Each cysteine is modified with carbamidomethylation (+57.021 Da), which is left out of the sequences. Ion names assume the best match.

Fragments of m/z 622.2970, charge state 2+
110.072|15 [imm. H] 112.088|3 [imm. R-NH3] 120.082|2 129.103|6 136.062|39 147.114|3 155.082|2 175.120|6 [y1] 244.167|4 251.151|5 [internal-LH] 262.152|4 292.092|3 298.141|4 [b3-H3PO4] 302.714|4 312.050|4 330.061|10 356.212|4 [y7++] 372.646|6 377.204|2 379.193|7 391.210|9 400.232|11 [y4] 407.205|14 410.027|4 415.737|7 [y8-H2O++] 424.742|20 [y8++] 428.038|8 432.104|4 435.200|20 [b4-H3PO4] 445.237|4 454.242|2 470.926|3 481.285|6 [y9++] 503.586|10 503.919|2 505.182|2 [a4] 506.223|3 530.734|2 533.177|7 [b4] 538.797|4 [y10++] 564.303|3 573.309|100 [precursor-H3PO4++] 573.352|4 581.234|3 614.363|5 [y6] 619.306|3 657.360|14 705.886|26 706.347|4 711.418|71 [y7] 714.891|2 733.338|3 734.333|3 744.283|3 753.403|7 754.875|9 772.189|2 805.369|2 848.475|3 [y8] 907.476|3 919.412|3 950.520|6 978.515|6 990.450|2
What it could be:
- S[Phospho]DLHPTLPAGR (very high, 99%)
Modifications: phosphorylation on S1
Molecular formula: C50H83N16O19P
Calculated monoisotopic mass: 1242.5758 Da
Cleavages seen: 7 of 10
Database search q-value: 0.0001
Species: Homo sapiens
Observed mass: 1242.579 Da

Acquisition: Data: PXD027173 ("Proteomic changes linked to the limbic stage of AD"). Sample organism: Homo sapiens. Sample conditions: material: brain tissue, perirhinal cortex; clinical group: Alzheimer's disease (Braak stage III-IV); extract: Fe(III)-IMAC phosphopeptide enrichment. Digestion enzyme: trypsin. Spectra were acquired by HCD fragmentation; the instrument was Q Exactive HF.